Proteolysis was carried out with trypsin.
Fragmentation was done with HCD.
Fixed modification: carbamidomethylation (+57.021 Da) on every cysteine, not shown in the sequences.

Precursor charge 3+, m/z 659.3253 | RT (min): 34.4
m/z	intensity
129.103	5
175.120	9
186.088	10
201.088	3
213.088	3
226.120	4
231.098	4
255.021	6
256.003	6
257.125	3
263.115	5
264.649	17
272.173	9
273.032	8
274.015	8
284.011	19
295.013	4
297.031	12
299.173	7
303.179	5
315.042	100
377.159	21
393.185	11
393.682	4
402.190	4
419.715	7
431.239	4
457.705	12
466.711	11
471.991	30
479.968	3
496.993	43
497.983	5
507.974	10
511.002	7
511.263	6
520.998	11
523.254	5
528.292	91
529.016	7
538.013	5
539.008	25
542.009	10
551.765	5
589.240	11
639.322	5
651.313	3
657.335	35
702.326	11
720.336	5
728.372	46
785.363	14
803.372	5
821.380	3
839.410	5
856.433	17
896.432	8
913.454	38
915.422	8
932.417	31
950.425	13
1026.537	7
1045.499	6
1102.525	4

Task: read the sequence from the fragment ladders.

The 3+ precursor at m/z 659.3253 corresponds to a neutral mass of 1974.954 Da.

y ladder from the C-terminus, baseline water + proton = 19.018:
y1 175.120: +156.102 = R
y2 303.179: +128.059 = Q
y3 431.239: +128.060 = Q
y4 528.292: +97.053 = P
y5 657.335: +129.043 = E
y6 728.372: +71.037 = A
y7 856.433: +128.061 = Q
y8 913.454: +57.021 = G
y9 1026.537: +113.083 = L/I
What is left from the last y ion to MH+: 949.42 = a gap that this step does not resolve

b-ion ladder, read starting at the N-terminus, from a single proton (1.007):
b 720.336: +719.329 = a gap that this step does not resolve
b 821.380: +101.044 = T
b 950.425: +129.045 = E

Sequence with mass gaps: <719.329>TELGQAEPQQR. Mass does not tell L from I, so L stands for either.

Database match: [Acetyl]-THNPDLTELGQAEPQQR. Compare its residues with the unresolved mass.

719.329: [Acetyl]-THNPDL, 719.324 by calculation
The peptide's calculated mass is 1974.940 Da.

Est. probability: 99%
What each peak is:
175.120: y1
186.088: int(GQ)
201.088: int(AE)
213.088: int(PD)
226.120: int(PQ)
231.098: int(TE)
257.125: int(QQ)
263.115: b2-H2O
264.649: y4++
299.173: int(LGQ)
303.179: y2
377.159: b3-H2O
402.190: b7-H2O++
419.715: y7-H2O++
431.239: y3
466.711: b8-H2O++
511.263: y4-NH3
523.254: b9-H2O++
528.292: y4
551.765: b10-H2O++
589.240: b5-H2O
639.322: y5-H2O
651.313: b12-H2O++
657.335: y5
702.326: b6-H2O
720.336: b6
728.372: y6
803.372: b7-H2O
821.380: b7
839.410: y7-NH3
856.433: y7
896.432: y8-NH3
913.454: y8
932.417: b8-H2O
950.425: b8
1026.537: y9
1045.499: b9-H2O
1102.525: b10-H2O